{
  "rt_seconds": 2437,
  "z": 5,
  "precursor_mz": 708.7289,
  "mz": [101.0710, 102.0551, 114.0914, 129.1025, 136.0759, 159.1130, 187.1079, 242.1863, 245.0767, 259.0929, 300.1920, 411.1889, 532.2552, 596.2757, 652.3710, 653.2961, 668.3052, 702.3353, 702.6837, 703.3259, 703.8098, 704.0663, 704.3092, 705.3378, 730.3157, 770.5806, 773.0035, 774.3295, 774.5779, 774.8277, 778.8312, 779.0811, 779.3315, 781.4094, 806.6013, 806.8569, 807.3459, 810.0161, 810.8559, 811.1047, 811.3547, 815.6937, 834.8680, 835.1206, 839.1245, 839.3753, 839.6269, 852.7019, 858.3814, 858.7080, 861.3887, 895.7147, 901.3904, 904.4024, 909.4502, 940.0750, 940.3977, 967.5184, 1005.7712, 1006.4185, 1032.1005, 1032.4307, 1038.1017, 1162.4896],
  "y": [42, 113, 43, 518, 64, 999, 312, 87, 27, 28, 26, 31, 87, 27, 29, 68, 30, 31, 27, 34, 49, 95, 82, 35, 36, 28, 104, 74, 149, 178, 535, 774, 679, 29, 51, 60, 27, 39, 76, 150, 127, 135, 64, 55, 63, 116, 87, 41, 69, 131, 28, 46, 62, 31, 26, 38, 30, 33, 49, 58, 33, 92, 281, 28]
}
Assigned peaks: 159.1130 [a2], 129.1025 [y1-H2O], 187.1079 [b2], 1038.1017 [y25^3+], 815.6937 [y19^3+], 858.7080 [y20^3+ 13C], 102.0551 [immonium E], 773.0035 [y18^3+], 532.2552 [y4], 858.3814 [y20^3+], 901.3904 [y21^3+], 1005.7712 [y24^3+], 101.0710 [immonium Q], 730.3157 [y17^3+], 967.5184 [b9], 411.1889 [int. PPTD], 904.4024 [y7], 1162.4896 [y9], 300.1920 [b3]
First choice: SVIKPPTDEQQQRPQEEEEEEEDEKPQC[Carbamidomethyl]K
Chance of being right: 90%
Modified residues: carbamidomethylation on C28
Elemental formula: C145H231N41O60S
Intensity explained: 41%
Observed mass: 3538.608 Da
Termini: one end was not made by the enzyme
Residues whose order the peaks leave open: S1-V2, P6-D8, R13-E20, D23-K25, P26-K29

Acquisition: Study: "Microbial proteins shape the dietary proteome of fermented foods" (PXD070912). Proteins were subjected to digestion with trypsin. Fragmentation by HCD; spectra measured on Orbitrap Exploris 480.